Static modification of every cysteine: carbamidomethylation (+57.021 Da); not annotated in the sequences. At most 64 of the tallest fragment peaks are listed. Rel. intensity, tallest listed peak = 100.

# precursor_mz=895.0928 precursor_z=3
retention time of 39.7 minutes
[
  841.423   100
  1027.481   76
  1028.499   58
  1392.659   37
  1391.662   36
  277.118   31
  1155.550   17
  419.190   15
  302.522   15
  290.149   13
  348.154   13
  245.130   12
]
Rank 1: AAFEAPVREQYEHQGEPYYATAR
Certainty: fairly confident
Alternatives: none
PTMs: none
Molecular formula: C120H171N33O38
Theoretical neutral mass: 2682.2463 Da
Precursor error: +3.8 ppm
Bonds covered: 6 of 22
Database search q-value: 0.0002
Observed mass: 2682.257 Da
Fragment matches: 841.423 -> y7; 1027.481 -> y9; 1392.659 -> b12 13C; 1391.662 -> b12; 277.118 -> internal-FE; 1155.550 -> y10; 419.190 -> b4; 290.149 -> b3; 348.154 -> internal-AFE

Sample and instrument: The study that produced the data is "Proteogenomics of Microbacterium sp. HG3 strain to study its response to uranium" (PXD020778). Sampled organism(s): Microbacterium sp. Sample conditions: strain: HG3. The digest was prepared with trypsin. The instrument used was Q Exactive HF.